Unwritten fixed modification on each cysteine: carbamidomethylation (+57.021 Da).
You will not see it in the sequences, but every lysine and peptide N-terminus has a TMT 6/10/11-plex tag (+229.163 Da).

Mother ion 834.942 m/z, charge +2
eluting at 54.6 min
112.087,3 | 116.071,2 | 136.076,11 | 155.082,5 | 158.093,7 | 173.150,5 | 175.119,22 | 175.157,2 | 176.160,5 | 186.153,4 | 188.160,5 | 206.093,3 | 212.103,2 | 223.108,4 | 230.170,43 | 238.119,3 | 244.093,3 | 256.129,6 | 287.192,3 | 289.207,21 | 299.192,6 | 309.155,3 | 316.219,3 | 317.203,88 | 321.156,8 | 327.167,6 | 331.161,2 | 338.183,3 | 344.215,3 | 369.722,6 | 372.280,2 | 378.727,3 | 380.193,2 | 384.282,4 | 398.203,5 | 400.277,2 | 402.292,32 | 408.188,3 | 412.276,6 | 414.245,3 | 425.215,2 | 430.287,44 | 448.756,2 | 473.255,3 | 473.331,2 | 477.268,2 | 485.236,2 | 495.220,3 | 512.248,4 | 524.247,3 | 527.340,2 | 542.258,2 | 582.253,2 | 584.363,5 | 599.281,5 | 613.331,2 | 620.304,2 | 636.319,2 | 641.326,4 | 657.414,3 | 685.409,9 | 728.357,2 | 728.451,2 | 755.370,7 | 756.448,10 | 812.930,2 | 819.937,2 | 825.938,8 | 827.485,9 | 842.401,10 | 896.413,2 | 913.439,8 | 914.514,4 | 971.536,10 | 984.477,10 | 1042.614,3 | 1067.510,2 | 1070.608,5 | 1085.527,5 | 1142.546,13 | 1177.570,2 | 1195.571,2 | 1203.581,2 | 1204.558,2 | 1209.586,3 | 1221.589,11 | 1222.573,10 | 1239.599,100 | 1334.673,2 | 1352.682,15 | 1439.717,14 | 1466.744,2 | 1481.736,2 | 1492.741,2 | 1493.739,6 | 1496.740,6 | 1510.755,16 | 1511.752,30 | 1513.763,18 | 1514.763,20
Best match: SLPGTAASGVSSSYR
Probability correct: 99%
Alternatives: -
Explained intensity: 72%
Bond coverage: 14 of 14
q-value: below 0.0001
Measured neutral mass: 1667.869 Da
Marked peaks: 112.087: immonium R-NH3, 136.076: immonium Y, 155.082: internal PG, 158.093: y1-NH3, 175.119: y1, 230.170: cleaved tag, 238.119: internal PGT-H2O, 256.129: internal PGT, 289.207: a1, 317.203: b1, 321.156: y2-NH3, 327.167: internal PGTA, 331.161: internal TAAS, 338.183: y2, 398.203: internal PGTAA, 402.292: a2, 408.188: y3-NH3, 412.276: b2-H2O, 425.215: y3, 430.287: b2, 485.236: internal PGTAAS, 495.220: y4-NH3, 512.248: y4, 527.340: b3, 582.253: y5-NH3, 584.363: b4, 599.281: y5, 620.304: y13 2+, 657.414: a5, 685.409: b5, 728.451: a6, 755.370: y7, 756.448: b6, 825.938: precursor-H2O 2+, 827.485: b7, 842.401: y8, 896.413: y9-NH3, 913.439: y9, 914.514: b8, 971.536: b9, 984.477: y10, 1042.614: a10, 1067.510: y11-H2O, 1070.608: b10, 1085.527: y11, 1142.546: y12, 1221.589: y13-H2O, 1222.573: y13-NH3, 1239.599: y13, 1334.673: y14-H2O, 1352.682: y14

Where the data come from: The sample was prepared from Drosophila melanogaster. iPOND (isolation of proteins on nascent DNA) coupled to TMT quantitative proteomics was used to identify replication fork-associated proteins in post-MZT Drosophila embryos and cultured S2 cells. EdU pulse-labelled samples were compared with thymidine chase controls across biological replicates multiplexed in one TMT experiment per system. Experimental condition: extract: iPOND streptavidin pull-down of EdU-labelled nascent chromatin; multiplexed conditions: EdU pulse and thymidine chase replicates. Proteolysis: trypsin. The method of fragmentation was HCD.